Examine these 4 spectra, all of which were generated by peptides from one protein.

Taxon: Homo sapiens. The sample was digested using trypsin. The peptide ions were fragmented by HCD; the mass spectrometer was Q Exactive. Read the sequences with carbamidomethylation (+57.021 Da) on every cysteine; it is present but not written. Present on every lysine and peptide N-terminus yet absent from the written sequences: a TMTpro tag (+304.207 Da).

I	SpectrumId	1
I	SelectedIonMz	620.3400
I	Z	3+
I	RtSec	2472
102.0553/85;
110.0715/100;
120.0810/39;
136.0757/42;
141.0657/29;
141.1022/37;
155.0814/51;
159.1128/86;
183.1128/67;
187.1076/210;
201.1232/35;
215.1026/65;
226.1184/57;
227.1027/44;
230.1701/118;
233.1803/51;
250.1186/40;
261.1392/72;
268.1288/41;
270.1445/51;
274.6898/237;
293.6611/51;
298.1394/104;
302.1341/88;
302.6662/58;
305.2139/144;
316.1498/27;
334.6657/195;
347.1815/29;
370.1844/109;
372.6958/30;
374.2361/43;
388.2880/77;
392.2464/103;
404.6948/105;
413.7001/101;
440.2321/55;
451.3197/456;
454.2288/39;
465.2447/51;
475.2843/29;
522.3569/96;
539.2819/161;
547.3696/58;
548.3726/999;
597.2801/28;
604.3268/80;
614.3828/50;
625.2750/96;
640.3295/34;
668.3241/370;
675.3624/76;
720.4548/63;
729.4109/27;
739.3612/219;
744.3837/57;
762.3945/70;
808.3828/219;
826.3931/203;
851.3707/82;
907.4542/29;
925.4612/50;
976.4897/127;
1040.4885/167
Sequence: SM(ox)EASVDVTAPK
Chance of being right: 0.99
Marked peaks:
102.0553: E immonium
159.1128: internal SV-CO
183.1128: internal VT-H2O
187.1076: internal SV
201.1232: internal VT
215.1026: internal VD
270.1445: internal TAP
274.6898: y2++
298.1394: internal DVT-H2O
302.1341: internal SVD
305.2139: tag ion
316.1498: internal DVT
392.2464: b1
451.3197: y1
475.2843: b2-CH4SO
539.2819: b2
548.3726: y2
604.3268: b3-CH4SO
640.3295: a3
668.3241: b3
675.3624: b4-CH4SO
720.4548: y4
739.3612: b4
762.3945: b5-CH4SO
808.3828: b5-H2O
826.3931: b5
907.4542: b6-H2O
925.4612: b6
976.4897: b7-CH4SO
1040.4885: b7

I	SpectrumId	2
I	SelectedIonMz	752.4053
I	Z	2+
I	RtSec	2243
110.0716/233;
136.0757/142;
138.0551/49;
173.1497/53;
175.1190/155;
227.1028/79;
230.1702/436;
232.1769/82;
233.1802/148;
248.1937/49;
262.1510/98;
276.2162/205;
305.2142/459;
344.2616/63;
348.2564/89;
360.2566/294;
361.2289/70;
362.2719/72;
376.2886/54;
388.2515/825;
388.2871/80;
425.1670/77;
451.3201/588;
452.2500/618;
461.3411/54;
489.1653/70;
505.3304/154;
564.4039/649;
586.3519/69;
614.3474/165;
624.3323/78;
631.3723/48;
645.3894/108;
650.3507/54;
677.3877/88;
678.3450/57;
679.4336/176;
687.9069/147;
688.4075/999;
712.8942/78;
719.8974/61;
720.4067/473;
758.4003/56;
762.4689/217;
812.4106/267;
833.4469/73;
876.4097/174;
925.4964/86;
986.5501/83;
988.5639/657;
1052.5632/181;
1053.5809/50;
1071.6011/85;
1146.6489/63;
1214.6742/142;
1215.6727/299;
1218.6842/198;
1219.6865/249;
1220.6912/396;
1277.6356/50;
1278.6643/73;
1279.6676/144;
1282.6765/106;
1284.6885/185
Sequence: M(ox)PEM(ox)DLK
Chance of being right: 0.98
Marked peaks:
305.2142: tag ion
451.3201: y1
452.2500: b1
564.4039: y2
614.3474: b3-CH4SO
650.3507: a3
678.3450: b3
679.4336: y3
720.4067: prec-CH4SO++
762.4689: y4-CH4SO
876.4097: b5-CH4SO
988.5639: y6-CH4SO
1052.5632: y6

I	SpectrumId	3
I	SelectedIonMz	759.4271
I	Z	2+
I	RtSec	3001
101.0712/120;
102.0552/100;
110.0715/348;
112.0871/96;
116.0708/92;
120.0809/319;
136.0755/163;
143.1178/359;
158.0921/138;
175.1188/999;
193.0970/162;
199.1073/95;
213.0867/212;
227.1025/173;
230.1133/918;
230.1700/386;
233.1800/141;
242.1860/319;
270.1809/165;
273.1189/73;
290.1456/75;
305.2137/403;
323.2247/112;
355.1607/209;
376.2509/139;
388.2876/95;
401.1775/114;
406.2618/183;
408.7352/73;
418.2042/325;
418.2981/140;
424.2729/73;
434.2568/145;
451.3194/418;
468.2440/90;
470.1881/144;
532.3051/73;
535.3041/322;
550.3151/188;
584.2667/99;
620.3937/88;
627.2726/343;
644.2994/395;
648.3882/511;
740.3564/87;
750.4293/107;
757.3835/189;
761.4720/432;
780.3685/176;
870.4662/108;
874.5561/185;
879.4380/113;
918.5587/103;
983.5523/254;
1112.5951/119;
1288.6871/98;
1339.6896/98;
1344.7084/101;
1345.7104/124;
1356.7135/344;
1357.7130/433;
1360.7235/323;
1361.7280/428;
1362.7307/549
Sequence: TELILPEQDR
Chance of being right: 0.99
Marked peaks:
101.0712: Q immonium
102.0552: E immonium
112.0871: R-NH3 immonium
158.0921: y1-NH3
175.1188: y1
273.1189: y2-NH3
290.1456: y2
305.2137: tag ion
355.1607: internal PEQ
401.1775: y3-NH3
406.2618: b1
418.2042: y3
468.2440: internal LPEQ
470.1881: internal PEQD
535.3041: b2
620.3937: a3
627.2726: y5-NH3
644.2994: y5
648.3882: b3
740.3564: y6-NH3
750.4293: prec-H2O++
757.3835: y6
761.4720: b4
870.4662: y7
874.5561: b5
983.5523: y8
1112.5951: y9

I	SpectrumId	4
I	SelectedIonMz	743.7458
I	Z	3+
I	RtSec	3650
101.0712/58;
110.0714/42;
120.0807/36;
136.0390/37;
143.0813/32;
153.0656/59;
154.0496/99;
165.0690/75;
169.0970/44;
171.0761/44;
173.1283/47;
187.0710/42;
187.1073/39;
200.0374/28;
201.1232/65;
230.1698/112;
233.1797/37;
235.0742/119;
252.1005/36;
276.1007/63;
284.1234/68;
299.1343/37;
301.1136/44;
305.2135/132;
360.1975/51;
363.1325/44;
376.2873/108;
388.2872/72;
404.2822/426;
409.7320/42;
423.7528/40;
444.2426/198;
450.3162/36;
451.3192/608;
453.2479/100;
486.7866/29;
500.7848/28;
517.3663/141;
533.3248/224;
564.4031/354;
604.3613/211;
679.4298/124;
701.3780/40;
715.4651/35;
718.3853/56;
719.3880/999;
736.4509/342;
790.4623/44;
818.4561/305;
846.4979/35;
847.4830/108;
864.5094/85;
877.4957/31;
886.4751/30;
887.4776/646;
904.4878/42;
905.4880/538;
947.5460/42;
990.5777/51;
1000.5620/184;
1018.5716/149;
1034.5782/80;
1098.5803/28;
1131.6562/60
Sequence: VEADVSLLSM(ox)QGDLK
Chance of being right: 0.99
Marked peaks:
101.0712: Q immonium
169.0970: internal VS-H2O
173.1283: internal SL-CO
187.0710: internal AD
187.1073: internal VS
201.1232: internal SL
235.0742: internal SM(ox)
276.1007: internal M(ox)Q
301.1136: internal QGD
305.2135: tag ion
363.1325: internal SM(ox)Q
376.2873: a1
404.2822: b1
423.7528: y5-H2O++
451.3192: y1
533.3248: b2
564.4031: y2
604.3613: b3
679.4298: y3
701.3780: b4-H2O
719.3880: b4
736.4509: y4
790.4623: a5
818.4561: b5
846.4979: y5-H2O
847.4830: y5-NH3
864.5094: y5
877.4957: a6
887.4776: b6-H2O
905.4880: b6
947.5460: y6-CH4SO
990.5777: a7
1000.5620: b7-H2O
1018.5716: b7
1034.5782: y7-CH4SO
1098.5803: y7
1131.6562: b8

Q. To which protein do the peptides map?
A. Protein AHNAK2 (AHNAK2, Q8IVF2).